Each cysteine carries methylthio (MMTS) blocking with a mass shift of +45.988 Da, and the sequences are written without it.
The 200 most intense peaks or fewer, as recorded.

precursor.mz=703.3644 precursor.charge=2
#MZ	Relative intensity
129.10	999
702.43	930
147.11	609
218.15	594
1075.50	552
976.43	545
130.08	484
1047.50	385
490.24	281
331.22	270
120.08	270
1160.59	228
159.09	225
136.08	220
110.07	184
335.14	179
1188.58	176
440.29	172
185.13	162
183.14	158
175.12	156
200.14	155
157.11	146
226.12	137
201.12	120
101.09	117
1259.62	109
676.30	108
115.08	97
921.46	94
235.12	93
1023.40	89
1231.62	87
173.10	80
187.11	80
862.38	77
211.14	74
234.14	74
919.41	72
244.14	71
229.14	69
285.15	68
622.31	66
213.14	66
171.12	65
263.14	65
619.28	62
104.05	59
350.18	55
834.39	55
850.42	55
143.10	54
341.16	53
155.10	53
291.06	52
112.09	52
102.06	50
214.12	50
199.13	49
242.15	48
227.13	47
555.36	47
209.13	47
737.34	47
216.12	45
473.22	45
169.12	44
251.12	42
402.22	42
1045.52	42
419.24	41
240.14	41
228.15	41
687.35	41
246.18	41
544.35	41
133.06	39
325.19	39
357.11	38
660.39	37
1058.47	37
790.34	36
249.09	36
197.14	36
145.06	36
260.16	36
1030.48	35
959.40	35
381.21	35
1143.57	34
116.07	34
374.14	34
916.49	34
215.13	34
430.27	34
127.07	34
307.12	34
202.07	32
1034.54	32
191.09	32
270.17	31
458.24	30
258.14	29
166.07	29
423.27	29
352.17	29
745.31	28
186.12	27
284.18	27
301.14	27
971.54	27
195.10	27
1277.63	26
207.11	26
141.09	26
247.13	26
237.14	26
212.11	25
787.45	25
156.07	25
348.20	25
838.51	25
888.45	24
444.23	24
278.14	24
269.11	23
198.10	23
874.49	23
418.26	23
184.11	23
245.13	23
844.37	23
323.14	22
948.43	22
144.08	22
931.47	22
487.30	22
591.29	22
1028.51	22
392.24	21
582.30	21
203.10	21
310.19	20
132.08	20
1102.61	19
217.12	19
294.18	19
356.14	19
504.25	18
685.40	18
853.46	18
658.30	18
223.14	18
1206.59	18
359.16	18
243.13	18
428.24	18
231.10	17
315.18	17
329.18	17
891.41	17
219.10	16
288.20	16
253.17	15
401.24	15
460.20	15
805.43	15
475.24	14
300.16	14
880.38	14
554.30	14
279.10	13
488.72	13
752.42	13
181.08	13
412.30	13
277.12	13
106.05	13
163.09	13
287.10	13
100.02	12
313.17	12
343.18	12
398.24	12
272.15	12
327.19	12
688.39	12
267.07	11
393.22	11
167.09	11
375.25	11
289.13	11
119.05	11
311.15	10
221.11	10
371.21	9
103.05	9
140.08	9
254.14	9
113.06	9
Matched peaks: imm R-NH3 = 112.09, imm F = 120.08, y_1-H2O = 129.10, y_1 = 147.11, imm W = 159.09, y_2-NH3 = 201.12, y_2 = 218.15, b_2 = 228.15, b_8^2 = 460.20, b_4-NH3 = 473.22, b_9^2 = 488.72, b_4 = 490.24, y_6 = 544.35, a_5 = 591.29, b_5 = 619.28, b_6-H2O = 658.30, b_6 = 676.30, y_8 = 787.45, a_7 = 834.39, b_7-H2O = 844.37, b_7 = 862.38, a_8 = 891.41, y_9 = 916.49, b_8 = 919.41, a_9 = 948.43, b_9-NH3 = 959.40, b_9 = 976.43, a_10 = 1047.50, b_10-NH3 = 1058.47, b_10 = 1075.50, y_11-H2O = 1160.59, b_11 = 1188.58, y_12-H2O = 1231.62, b_12 = 1259.62
Top hit: RAFDEGWGGVIAK 99%
Modifications: none
Molecular formula: C64H96N18O18
Theoretical neutral mass: 1404.7150 Da
Bonds covered: 10 of 12
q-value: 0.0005
Order not fixed by the main ion series: R1-A2, F3-D4

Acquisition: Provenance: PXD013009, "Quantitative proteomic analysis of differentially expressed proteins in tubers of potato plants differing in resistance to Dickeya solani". The sample originates from Solanum tuberosum. Protease used: trypsin. Acquisition was done on Q Exactive.